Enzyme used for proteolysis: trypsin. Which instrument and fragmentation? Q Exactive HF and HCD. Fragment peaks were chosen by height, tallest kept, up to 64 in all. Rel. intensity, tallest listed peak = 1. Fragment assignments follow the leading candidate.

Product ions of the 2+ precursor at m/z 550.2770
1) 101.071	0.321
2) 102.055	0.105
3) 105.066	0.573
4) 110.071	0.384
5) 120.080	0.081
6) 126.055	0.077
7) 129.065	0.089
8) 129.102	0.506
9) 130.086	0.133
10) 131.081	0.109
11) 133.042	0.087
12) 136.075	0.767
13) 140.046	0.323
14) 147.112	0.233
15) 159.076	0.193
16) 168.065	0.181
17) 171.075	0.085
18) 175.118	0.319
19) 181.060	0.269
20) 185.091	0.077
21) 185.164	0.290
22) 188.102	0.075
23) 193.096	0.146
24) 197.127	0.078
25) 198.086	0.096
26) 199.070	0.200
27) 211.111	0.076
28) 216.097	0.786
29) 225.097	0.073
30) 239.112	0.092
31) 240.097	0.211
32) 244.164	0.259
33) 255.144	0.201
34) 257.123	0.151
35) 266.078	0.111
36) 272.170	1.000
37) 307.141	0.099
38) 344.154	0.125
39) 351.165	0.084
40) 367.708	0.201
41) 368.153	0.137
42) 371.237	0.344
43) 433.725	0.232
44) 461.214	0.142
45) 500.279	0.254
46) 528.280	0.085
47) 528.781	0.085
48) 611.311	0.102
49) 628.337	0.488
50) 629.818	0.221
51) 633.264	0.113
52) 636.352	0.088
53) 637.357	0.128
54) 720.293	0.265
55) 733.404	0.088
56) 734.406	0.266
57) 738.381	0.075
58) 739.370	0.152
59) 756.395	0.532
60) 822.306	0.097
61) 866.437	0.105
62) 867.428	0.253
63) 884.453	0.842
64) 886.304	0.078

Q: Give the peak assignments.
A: 175.118 (y1 +R), 272.170 (y2 +P), 371.237 (y3 +V), 500.279 (y4 +E), 628.337 (y5 +Q), 756.395 (y6 +Q), 884.453 (y7 +Q), 216.097 (b2 +SQ), 344.154 (b3 +Q), 255.144 (y2-NH3), 611.311 (y5-NH3), 738.381 (y6-H2O), 739.370 (y6-NH3), 866.437 (y7-H2O), 867.428 (y7-NH3), 433.725 (y7-H2O++), 198.086 (b2-H2O), 199.070 (b2-NH3), 188.102 (a2), 197.127 (internal VP), 257.123 (internal QQ), 101.071 (immonium Q), 102.055 (immonium E)

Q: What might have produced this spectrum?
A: SQQQQEVPR
Match probability: 0.99
Close rivals: -

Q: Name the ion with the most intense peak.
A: It is y2 at m/z 272.170: the last 2 residues (PR), charge 1+.

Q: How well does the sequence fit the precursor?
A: Error -2.1 ppm vs. calculated m/z 550.2782.

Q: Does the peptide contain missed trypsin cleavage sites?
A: None present.

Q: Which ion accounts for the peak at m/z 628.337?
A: m/z 628.337 is due to y5, that is, the last 5 residues (QEVPR), charge 1+.